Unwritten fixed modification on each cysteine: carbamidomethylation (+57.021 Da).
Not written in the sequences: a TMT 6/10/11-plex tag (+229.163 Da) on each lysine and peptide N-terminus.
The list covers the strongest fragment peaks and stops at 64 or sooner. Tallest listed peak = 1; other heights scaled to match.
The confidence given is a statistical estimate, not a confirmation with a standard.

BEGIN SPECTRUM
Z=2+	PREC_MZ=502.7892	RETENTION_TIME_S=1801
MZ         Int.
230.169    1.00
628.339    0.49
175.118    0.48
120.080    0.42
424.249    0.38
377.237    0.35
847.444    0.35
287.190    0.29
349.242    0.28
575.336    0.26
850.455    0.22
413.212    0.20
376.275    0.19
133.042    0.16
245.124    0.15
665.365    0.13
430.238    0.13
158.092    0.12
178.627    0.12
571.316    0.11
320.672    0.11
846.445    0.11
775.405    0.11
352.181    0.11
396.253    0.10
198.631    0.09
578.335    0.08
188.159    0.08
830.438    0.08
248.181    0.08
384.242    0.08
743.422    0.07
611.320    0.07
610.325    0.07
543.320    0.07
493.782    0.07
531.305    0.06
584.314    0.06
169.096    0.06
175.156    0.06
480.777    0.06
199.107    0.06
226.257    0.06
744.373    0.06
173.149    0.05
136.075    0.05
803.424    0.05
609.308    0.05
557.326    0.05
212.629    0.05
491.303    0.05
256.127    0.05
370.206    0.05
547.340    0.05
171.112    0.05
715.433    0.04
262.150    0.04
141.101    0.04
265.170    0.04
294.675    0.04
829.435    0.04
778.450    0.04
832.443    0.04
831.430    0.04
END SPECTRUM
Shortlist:
  FPTPASR (prob. 75%)
Explained peaks: imm(F) = 120.080 | y1-NH3 = 158.092 | y1 = 175.118 | cleaved tag = 230.169 | y2-NH3 = 245.124 | internal PAS = 256.127 | y2 = 262.150 | a1 = 349.242 | b1 = 377.237 | y4-NH3 = 413.212 | y4 = 430.238 | precursor-H2O^2+ = 493.782 | a3 = 547.340 | b3-H2O = 557.326 | b3 = 575.336 | y6-H2O = 610.325 | y6 = 628.339 | a5 = 715.433 | b5 = 743.422

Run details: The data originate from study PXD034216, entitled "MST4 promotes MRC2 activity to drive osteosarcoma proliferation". Species of origin: Homo sapiens. The sample: strain: SaOS-2; material: osteosarcoma cells; tmt mix: MST4 overexpression and empty vector control, three replicates each. Cleaved with trypsin. Spectra from Orbitrap Fusion, fragmentation method HCD.